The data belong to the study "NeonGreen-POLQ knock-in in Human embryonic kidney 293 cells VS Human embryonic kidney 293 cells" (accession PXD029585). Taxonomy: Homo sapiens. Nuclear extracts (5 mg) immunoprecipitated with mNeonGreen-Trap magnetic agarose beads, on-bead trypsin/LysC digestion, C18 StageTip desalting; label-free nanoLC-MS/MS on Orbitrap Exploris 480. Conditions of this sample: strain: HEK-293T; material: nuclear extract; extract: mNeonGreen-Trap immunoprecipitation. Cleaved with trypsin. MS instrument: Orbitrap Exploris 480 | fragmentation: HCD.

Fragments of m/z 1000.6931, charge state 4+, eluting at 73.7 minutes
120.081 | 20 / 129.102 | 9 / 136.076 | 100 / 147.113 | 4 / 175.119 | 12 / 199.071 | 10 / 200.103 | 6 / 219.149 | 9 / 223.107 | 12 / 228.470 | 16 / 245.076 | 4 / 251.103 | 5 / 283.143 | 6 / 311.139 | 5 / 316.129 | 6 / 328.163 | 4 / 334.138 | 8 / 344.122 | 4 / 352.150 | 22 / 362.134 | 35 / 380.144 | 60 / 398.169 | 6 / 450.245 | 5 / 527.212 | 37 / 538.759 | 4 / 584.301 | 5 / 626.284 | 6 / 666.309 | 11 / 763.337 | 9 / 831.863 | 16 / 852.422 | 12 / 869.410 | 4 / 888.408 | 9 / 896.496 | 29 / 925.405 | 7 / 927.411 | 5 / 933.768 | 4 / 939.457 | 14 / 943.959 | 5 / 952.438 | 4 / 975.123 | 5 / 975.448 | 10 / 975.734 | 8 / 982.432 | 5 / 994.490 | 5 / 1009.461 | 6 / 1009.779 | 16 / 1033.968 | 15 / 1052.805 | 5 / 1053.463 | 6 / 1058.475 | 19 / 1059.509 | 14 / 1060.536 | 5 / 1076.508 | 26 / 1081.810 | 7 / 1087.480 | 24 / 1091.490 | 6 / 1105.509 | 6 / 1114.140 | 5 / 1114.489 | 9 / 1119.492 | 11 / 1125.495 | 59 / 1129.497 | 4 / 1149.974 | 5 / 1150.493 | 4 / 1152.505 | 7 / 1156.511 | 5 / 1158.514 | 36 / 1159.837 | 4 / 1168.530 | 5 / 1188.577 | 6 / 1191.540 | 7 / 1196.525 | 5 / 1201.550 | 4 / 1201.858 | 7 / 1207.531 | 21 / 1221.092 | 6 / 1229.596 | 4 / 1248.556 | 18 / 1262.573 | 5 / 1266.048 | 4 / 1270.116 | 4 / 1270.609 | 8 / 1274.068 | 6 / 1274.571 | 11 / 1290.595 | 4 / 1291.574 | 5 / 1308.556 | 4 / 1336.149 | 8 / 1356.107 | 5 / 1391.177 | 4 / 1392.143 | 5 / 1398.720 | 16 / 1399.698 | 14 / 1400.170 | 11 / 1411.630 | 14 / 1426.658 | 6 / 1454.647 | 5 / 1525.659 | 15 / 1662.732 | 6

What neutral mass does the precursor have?
In daltons, 3998.743, from (m/z − 1.00728) × 4.

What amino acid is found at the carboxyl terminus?
Arginine, symbol R.

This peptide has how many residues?
Peptide length = 34 residues.

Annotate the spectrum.
ion	m/z
imm(F)	120.081
imm(Y)	136.076
y1	175.119
b2-H2O	199.071
int(SY-CO)	223.107
int(SY)	251.103
int(YF-CO)	283.143
int(YF)	311.139
a3	352.150
b3-H2O	362.134
b3	380.144
int(SYF)	398.169
y3	450.245
b4	527.212
y9++	538.759
b5	626.284
y5	666.309
y13++	763.337
y14++	831.863
y7	852.422
y15++	888.408
y8	939.457
y16++	952.438
y25+++	975.123
y26+++	1009.461
y17++	1033.968
y27+++	1058.475
y9	1076.508
y28+++	1087.480
y18++	1091.490
y29+++	1125.495
y30+++	1158.514
y20++	1168.530
y10	1191.540
y31+++	1207.531
y11	1248.556
y22++	1274.068
y22++ isotope	1274.571
y12	1411.630
y13	1525.659
y14	1662.732

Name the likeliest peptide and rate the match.
* [+42.0106]-SSYFVNSFCGRYPNGPDYQLHNYGDHSSVSEQFR (prob. 0.99)